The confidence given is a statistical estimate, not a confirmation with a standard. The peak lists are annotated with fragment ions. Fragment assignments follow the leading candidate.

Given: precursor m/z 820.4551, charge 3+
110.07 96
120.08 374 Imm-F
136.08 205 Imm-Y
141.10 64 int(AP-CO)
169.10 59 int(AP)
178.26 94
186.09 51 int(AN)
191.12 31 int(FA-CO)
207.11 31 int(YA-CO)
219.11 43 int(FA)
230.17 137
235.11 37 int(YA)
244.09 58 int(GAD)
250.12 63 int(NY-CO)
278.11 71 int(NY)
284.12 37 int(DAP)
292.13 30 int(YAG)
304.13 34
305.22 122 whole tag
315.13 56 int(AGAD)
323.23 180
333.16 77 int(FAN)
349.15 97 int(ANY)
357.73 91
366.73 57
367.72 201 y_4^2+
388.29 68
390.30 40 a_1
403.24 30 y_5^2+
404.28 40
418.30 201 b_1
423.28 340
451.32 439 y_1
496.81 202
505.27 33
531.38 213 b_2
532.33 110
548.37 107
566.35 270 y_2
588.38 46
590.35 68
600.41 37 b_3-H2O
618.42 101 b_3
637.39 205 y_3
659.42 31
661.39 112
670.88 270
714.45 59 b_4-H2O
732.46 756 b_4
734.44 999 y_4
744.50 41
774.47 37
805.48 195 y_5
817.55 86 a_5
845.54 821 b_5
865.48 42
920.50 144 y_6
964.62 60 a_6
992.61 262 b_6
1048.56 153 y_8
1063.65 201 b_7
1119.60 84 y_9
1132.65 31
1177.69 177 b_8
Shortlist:
- [+304.2071]-LLSNLFANYAGADAPADK[+304.2071] (99%)
PTMs: a TMTpro tag on the N-terminus and a TMTpro tag on K18
Formula: C99[13C]14H177N23[15N]4O33
Monoisotopic mass: 2458.3353 Da
Mass error: +3.3 ppm
Bonds covered: 16 of 17
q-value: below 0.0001
Protein: Myosin-7 (Myh7, Q91Z83)
Residues: 616-633

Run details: In terms of species, the sample is from Mus musculus. The sample: material: heart. Digested with trypsin. MS/MS on Orbitrap Fusion Lumos, fragmentation by HCD.